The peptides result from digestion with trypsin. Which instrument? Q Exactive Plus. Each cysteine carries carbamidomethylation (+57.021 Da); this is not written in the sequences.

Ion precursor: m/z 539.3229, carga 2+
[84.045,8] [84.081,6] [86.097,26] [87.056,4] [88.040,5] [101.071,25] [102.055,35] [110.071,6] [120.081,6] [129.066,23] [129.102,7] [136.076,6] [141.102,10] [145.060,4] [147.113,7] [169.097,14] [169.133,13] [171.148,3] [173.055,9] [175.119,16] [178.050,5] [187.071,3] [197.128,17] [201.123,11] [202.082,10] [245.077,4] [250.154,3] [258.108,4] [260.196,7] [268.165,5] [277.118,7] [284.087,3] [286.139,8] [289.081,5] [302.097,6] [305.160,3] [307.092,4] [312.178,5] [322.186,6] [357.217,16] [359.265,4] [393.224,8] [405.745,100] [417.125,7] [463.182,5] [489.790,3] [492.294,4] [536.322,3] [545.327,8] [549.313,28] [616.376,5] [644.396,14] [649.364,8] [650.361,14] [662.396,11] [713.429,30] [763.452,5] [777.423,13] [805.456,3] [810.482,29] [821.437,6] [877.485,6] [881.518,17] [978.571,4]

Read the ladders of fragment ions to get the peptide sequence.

The 2+ precursor at m/z 539.3229 corresponds to a neutral mass of 1076.631 Da.

Starting from water plus a proton (19.018), the y series reads from the C-terminus:
y1 175.119: +156.101 = R
y ion 616.376: +441.257 = a gap, left open
y ion 713.429: +97.053 = P
y ion 810.482: +97.053 = P
y ion 881.518: +71.036 = A
y ion 978.571: +97.053 = P
Gap from the last y ion to MH+: 99.07 = V

b ladder, starting at 1.007 for a proton, read from the N-terminus:
b2 197.128: +196.121 = maybe P + V; order not shown
b3 268.165: +71.037 = A

These singly charged ions give only part of the sequence: VPAPP<441.257>R.

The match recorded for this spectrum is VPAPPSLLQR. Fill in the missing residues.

The gap of 441.257 is SLLQ, calculated 441.259.
Total: 1076.634 Da calculated, 1076.631 Da from the precursor.

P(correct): 0.99
Ion assignments: 175.12 [y1] | 616.38 [y5] | 713.43 [y6] | 357.22 [y6 2+] | 810.48 [y7] | 405.75 [y7 2+] | 881.52 [y8] | 978.57 [y9] | 489.79 [y9 2+] | 197.13 [b2] | 268.17 [b3] | 250.15 [b3-H2O] | 169.13 [a2] | 141.10 [internal PA-CO] | 169.10 [internal PA] | 201.12 [internal SL] | 84.05 [Imm-Q-NH3] | 86.10 [Imm-L/I] | 101.07 [Imm-Q]